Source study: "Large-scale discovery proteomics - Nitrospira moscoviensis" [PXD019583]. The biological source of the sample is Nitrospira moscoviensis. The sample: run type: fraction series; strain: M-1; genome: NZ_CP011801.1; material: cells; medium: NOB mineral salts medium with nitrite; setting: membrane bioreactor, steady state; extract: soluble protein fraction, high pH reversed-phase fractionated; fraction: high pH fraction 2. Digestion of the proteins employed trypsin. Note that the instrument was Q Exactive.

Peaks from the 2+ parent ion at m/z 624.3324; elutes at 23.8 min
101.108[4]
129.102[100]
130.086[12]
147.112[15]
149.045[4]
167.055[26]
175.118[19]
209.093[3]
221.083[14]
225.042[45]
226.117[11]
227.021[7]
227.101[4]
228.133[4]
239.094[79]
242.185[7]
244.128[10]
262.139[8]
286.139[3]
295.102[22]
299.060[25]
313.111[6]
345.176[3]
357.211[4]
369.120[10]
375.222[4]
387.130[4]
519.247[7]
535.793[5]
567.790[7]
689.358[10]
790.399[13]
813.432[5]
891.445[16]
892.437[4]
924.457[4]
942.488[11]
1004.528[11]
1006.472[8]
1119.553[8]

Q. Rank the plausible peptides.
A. KDITTGISAADR, probability 0.99

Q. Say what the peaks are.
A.
a1	101.108
y1	175.118
b2-H2O	226.117
b2-NH3	227.101
b2	244.128
y7++	345.176
b3	357.211
y5	519.247
y7	689.358
y8	790.399
y9	891.445
y10	1004.528
y11	1119.553